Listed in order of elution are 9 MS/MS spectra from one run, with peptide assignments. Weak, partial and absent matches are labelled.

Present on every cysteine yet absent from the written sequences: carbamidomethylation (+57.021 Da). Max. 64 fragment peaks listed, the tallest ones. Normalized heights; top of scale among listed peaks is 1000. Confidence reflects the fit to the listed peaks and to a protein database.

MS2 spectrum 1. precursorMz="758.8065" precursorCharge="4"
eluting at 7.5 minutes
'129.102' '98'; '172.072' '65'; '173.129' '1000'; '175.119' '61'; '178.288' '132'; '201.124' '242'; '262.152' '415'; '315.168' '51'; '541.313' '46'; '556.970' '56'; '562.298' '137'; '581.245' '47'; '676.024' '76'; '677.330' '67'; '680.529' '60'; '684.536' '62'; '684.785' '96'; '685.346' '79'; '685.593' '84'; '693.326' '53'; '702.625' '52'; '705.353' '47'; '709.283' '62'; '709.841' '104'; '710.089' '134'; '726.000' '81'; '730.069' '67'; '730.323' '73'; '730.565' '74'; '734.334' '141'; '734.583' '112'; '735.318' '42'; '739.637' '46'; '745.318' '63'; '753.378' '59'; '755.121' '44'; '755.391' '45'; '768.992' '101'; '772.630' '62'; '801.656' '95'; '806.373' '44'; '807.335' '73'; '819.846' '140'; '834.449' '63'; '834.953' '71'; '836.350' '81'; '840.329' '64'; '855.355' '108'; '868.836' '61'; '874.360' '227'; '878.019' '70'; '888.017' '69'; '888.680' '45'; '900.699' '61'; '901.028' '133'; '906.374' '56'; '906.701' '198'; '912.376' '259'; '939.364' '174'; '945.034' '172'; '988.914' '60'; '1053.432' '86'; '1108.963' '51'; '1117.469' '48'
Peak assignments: y1 = 175.119, y2 = 262.152, y5 = 562.298, y6 = 677.330, y7 = 806.373, y25³⁺ = 906.701, b2 = 201.124, b3 = 315.168, y11-H3PO4²⁺ = 581.245, a2 = 173.129
Leading candidate: SLNGGSDAQESNHPQHNGDS[Phospho]NEDGKDSR
Match confidence: uncertain
Competing matches: SLNGGSDAQES[Phospho]NHPQHNGDSNEDGKDSR (outside chance); SLNGGS[Phospho]DAQESNHPQHNGDSNEDGKDSR (outside chance)
Same sequence; the site is what is uncertain.

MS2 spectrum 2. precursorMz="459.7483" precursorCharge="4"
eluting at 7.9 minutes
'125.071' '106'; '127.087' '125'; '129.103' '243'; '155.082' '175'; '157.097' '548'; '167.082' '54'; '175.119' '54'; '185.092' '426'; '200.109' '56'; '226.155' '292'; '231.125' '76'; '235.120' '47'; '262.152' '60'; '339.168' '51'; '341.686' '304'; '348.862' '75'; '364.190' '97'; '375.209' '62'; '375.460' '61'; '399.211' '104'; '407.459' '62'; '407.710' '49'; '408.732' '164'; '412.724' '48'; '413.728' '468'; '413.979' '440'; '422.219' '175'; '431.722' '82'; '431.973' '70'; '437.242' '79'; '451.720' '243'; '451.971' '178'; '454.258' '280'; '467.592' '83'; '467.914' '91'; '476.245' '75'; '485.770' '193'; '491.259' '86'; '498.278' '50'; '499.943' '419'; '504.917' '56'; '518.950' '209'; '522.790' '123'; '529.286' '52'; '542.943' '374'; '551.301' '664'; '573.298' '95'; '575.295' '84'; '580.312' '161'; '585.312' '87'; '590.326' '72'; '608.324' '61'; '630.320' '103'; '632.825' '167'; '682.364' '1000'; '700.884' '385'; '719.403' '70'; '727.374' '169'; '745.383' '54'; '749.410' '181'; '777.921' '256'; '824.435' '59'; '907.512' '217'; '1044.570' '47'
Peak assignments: y1 = 175.119, y2 = 262.152, y3 = 399.211, y3²⁺ = 200.109, y4 = 498.278, y5 = 585.312, y6 = 682.364, y6²⁺ = 341.686, y8 = 907.512, y8²⁺ = 454.258, y9 = 1044.570, y9²⁺ = 522.790, y9³⁺ = 348.862, y12²⁺ = 700.884, y12³⁺ = 467.592, y13²⁺ = 749.410, y13³⁺ = 499.943, y14²⁺ = 777.921, y14³⁺ = 518.950, y15³⁺ = 551.301, y15⁴⁺ = 413.728, y16³⁺ = 580.312, b2 = 185.092, b4 = 339.168, b2-H2O = 167.082, a2 = 157.097, internal PG-CO = 127.087, internal PG = 155.082, internal PK = 226.155, internal HP = 235.120, internal PGPPMK = 608.324, internal PMKHPK = 719.403, y15⁴⁺+i = 413.979
Leading candidate: PSPGPPMKHPKPSVHSR
Match confidence: secure
Calculated mass: 1834.9625 Da
Error: +0.9 ppm
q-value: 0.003
Peptide ends: one end was not made by the enzyme

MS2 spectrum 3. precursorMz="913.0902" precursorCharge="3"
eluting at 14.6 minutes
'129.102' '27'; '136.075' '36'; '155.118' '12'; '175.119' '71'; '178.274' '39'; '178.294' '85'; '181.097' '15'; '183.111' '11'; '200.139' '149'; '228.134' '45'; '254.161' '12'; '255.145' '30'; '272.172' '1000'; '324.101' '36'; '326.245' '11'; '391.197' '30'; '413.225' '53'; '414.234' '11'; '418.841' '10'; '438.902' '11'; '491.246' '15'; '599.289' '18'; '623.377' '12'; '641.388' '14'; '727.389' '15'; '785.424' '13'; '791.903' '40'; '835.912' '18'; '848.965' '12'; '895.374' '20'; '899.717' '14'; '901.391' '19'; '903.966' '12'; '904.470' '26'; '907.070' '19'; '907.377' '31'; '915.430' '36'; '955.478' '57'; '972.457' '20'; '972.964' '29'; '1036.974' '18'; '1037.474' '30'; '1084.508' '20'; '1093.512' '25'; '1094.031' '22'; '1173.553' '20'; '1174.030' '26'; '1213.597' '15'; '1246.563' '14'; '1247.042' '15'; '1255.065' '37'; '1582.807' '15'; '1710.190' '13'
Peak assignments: y1 = 175.119, y3 = 413.225, y5 = 599.289, y6 = 727.389, y8 = 955.478, y14 = 1582.807, y14²⁺ = 791.903, y16²⁺ = 915.430, y17²⁺ = 972.457, y18²⁺ = 1036.974, y19²⁺ = 1093.512, y21²⁺ = 1255.065, b2 = 228.134, b3 = 391.197, y21-NH3²⁺ = 1246.563, a2 = 200.139, imm. Y = 136.075, y17²⁺+i = 972.964, y18²⁺+i = 1037.474
Leading candidate: NIYCLENCSPVSSKEPMKADTHR at M+1
Match confidence: secure
Calculated mass: 2735.2466 Da
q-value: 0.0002

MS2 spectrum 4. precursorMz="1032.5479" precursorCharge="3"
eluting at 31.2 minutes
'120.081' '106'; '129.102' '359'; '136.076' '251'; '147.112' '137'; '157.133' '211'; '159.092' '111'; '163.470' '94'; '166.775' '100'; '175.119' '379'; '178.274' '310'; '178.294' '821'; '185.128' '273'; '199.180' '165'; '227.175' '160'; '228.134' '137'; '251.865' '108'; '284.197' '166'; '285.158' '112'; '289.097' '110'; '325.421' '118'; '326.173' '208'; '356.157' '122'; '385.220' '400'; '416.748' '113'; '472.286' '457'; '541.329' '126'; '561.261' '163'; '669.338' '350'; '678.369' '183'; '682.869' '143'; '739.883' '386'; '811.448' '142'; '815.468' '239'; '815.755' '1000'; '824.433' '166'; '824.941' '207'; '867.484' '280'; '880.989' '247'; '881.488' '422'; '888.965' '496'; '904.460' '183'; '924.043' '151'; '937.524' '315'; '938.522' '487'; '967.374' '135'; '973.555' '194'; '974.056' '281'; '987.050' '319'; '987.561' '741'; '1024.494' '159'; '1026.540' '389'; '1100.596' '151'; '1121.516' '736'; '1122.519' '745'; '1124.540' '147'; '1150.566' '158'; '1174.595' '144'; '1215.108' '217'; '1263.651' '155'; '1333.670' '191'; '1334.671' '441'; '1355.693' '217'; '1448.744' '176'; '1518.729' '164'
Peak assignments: y1 = 175.119, y5 = 678.369, y9 = 1121.516, y9²⁺ = 561.261, y11 = 1333.670, y24²⁺ = 1355.693, b3 = 385.220, b4 = 541.329, b13²⁺ = 739.883, b15²⁺ = 824.941, b16²⁺ = 881.488, b18²⁺ = 987.561, b14-NH3 = 1518.729, precursor-NH3³⁺ = 1026.540, internal GLL = 284.197, imm. F = 120.081, imm. W = 159.092, y9+i = 1122.519, y11+i = 1334.671
Leading candidate: RLDRPPVLEASEN[Deamidated]GLLLVPGCEWAVFR at M+1
Match confidence: favoured
Competing matches: RLDRPPVLEASENGLLLVPGCEWAVFR at M+2 (outside chance)
A deamidated peptide is hard to tell from a heavier isotope of the unmodified one.

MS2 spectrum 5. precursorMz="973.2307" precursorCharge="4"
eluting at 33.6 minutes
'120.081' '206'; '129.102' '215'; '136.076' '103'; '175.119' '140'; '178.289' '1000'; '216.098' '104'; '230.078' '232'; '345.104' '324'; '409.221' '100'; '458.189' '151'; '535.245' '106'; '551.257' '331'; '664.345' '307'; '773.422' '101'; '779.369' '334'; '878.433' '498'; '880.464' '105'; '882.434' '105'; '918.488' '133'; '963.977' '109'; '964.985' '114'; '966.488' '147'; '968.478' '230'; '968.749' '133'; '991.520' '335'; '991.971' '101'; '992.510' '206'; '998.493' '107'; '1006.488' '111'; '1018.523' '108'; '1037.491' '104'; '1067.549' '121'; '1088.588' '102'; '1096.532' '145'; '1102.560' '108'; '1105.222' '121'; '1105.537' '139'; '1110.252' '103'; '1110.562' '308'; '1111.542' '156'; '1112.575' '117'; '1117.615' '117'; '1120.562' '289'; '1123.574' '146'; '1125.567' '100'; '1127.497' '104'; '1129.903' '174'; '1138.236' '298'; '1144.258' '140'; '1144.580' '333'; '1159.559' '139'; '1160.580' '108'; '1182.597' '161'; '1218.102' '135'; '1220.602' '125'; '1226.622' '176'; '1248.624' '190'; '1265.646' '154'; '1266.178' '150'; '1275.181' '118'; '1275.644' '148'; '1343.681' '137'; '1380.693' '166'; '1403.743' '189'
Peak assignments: y1 = 175.119, y8 = 918.488, y10 = 1088.588, y11 = 1248.624, y20²⁺ = 1123.574, b18²⁺ = 991.971, y23-H2O²⁺ = 1265.646, precursor-NH3⁴⁺ = 968.478
Leading candidate: NVHAVSVEKCSENGMINIAENLVMCGLAENLTSKR at M+2
Match confidence: uncertain

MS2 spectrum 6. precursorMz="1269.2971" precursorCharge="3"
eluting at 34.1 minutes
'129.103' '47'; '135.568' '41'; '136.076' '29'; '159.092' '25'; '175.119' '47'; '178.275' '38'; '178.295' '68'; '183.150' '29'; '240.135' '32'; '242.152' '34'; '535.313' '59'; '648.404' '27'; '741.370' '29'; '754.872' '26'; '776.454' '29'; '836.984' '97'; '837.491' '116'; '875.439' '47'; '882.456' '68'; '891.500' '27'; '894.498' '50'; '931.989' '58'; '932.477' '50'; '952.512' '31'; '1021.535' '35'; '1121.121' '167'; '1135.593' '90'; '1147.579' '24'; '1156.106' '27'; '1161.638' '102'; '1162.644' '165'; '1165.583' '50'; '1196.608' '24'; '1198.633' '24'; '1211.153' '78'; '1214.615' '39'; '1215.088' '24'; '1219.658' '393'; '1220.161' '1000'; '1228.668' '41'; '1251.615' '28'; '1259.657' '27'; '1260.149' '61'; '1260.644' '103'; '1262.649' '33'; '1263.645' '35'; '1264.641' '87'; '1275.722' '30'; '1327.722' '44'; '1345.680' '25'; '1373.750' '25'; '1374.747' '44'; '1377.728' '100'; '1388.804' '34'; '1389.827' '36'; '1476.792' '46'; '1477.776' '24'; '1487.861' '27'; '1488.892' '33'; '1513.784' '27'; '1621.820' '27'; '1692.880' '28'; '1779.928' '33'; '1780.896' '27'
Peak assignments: y5 = 535.313, y6 = 648.404, y7 = 776.454, y9 = 1021.535, y10 = 1135.593, y11 = 1264.641, y12 = 1377.728, y13 = 1476.792, y15 = 1692.880, y16 = 1779.928, b12 = 1345.680, b13²⁺ = 754.872, b14 = 1621.820, b15²⁺ = 875.439, b16²⁺ = 931.989, b21²⁺ = 1214.615, y1-H2O = 129.103, b3-H2O = 240.135, b8-H2O = 882.456, b22-NH3²⁺ = 1262.649, imm. Y = 136.076
Leading candidate: GTVTEFKHPSNFYIQLYSSEVLENMNQLSTSLK at M+1
Match confidence: probable
Calculated mass: 3803.8716 Da
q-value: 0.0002

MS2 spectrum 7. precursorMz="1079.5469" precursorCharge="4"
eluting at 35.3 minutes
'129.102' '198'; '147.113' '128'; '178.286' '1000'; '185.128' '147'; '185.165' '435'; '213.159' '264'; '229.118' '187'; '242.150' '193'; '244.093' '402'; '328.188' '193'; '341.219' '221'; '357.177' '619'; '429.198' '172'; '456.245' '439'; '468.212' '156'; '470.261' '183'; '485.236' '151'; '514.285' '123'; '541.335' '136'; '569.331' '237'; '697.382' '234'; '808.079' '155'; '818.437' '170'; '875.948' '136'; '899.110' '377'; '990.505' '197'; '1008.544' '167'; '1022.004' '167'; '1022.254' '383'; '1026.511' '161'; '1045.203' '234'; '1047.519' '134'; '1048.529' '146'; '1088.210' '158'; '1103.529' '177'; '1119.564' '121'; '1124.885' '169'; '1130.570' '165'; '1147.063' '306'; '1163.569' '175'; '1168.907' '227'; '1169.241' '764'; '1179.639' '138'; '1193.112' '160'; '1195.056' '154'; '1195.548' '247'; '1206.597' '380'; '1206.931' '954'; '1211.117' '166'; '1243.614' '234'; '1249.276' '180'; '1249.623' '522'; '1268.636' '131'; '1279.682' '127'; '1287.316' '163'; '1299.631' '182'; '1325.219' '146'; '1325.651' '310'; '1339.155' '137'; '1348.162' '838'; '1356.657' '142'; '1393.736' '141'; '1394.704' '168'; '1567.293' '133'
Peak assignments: y1 = 147.113, y8 = 1008.544, y11 = 1279.682, y12 = 1393.736, y14²⁺ = 818.437, y15²⁺ = 875.948, y20²⁺ = 1147.063, y21²⁺ = 1211.117, y27²⁺ = 1567.293, y27³⁺ = 1045.203, y28³⁺ = 1088.210, y30³⁺ = 1169.241, y31³⁺ = 1206.931, y32³⁺ = 1249.623, y33³⁺ = 1287.316, y34³⁺ = 1325.651, y35⁴⁺ = 1026.511, b2 = 213.159, b3 = 341.219, b4 = 456.245, b5 = 569.331, b6 = 697.382, b18²⁺ = 1047.519, y1-H2O = 129.102, a2 = 185.165, a5 = 541.335, internal DL = 229.118, internal LQ = 242.150, internal QD = 244.093, internal LQD = 357.177, internal LQDL = 470.261, internal QDLQ = 485.236
Leading candidate: VLQDLQLDQEN[Deamidated]QQDLLKAQDLDDLENTVATLRSEFQK
Match confidence: outside chance
Competing matches: VLQDLQLDQENQ[Deamidated]QDLLKAQDLDDLENTVATLRSEFQK (outside chance); VLQDLQLDQENQQ[Deamidated]DLLKAQDLDDLENTVATLRSEFQK (outside chance); VLQDLQLDQENQQDLLKAQDLDDLENTVATLRSEFQK at M+1 (outside chance)

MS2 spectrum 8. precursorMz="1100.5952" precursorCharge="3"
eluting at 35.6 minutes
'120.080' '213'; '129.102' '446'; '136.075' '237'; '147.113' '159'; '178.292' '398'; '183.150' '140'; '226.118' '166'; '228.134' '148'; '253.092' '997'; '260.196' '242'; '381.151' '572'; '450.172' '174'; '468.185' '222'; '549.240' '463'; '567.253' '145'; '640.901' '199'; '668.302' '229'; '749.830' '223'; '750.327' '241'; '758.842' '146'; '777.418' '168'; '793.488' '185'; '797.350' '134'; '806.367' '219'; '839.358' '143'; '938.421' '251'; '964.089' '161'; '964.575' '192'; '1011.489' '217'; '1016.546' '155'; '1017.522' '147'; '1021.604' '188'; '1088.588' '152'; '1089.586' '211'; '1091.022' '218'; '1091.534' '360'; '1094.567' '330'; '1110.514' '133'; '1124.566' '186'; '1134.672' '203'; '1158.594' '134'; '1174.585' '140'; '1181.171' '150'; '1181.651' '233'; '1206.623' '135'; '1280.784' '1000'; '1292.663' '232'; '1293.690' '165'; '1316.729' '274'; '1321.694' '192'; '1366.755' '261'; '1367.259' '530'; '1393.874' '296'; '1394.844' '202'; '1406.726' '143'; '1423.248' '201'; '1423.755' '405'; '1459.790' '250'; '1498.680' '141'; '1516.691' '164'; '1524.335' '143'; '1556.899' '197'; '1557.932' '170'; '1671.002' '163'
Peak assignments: y1 = 147.113, y2 = 260.196, y11 = 1280.784, y11²⁺ = 640.901, y12 = 1393.874, y17²⁺ = 964.089, y18²⁺ = 1021.604, y21²⁺ = 1181.171, y25²⁺ = 1366.755, y27²⁺ = 1459.790, b2 = 253.092, b3 = 381.151, b4 = 468.185, b5 = 567.253, b6 = 668.302, b8 = 839.358, b9 = 938.421, b11 = 1110.514, b15 = 1516.691, b15²⁺ = 758.842, b24²⁺ = 1292.663, y1-H2O = 129.102, b4-H2O = 450.172, b5-H2O = 549.240, b15-H2O = 1498.680, b15-H2O²⁺ = 749.830, b15-NH3²⁺ = 750.327, b16-H2O²⁺ = 806.367, precursor-NH3³⁺ = 1094.567, internal QV = 228.134, imm. F = 120.080, imm. Y = 136.075, y25²⁺+i = 1367.259
Leading candidate: DHQSVTGNVTAFDGSILYLPVKLQQVVELK at M+1
Match confidence: secure
Calculated mass: 3297.7609 Da
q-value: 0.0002

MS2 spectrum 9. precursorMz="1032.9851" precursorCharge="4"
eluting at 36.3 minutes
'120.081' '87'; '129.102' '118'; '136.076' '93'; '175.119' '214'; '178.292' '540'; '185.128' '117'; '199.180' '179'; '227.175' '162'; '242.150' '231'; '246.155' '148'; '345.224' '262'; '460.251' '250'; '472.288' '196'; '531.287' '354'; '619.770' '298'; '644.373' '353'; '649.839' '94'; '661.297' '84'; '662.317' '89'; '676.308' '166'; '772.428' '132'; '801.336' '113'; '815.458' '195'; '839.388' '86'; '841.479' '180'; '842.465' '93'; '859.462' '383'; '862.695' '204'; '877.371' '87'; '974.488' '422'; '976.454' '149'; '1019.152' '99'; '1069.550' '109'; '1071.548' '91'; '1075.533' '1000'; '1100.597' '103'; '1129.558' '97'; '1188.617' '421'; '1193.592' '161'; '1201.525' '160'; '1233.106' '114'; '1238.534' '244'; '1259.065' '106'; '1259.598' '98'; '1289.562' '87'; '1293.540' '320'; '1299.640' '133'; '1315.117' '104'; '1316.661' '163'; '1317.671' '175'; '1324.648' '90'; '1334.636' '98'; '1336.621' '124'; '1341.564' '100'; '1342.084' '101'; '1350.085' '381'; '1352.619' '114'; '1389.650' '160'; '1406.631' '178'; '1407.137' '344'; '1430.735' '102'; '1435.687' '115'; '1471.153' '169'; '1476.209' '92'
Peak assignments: y1 = 175.119, y2 = 246.155, y3 = 345.224, y4 = 460.251, y5 = 531.287, y6 = 644.373, y7 = 772.428, y8 = 859.462, y9 = 974.488, y10 = 1075.533, y11 = 1188.617, y12 = 1317.671, y13 = 1430.735, y20²⁺ = 1129.558, y22²⁺ = 1259.598, y24²⁺ = 1389.650, b6 = 661.297, b8 = 877.371, b11 = 1238.534, b11²⁺ = 619.770, b12²⁺ = 676.308, b22²⁺ = 1293.540, b22³⁺ = 862.695, b23²⁺ = 1350.085, b24²⁺ = 1406.631, b25²⁺ = 1471.153, y12-H2O = 1299.640, y23-H2O²⁺ = 1315.117, b23-NH3²⁺ = 1341.564, internal AL = 185.128, internal LL-CO = 199.180, internal LL = 227.175, internal QI = 242.150, imm. F = 120.081, b24²⁺+i = 1407.137
Leading candidate: CTDKGVESVFDIMEMEDEERNALLQ[Deamidated]LTDSQIADVAR
Match confidence: favoured
Competing matches: CTDKGVESVFDIMEMEDEERNALLQLTDSQIADVAR at M+1 (outside chance)
A deamidated peptide is hard to tell from a heavier isotope of the unmodified one.

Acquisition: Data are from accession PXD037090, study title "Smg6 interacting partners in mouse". organism=Mus musculus. Conditions of this sample: material: chromatoid body from testis; genotype: control (Smg6 floxed, Ngn3-Cre negative); extract: DDX4 immunoprecipitation (chromatoid body isolation). The digesting enzyme was trypsin. How were the spectra acquired? On LTQ Orbitrap Elite, using HCD.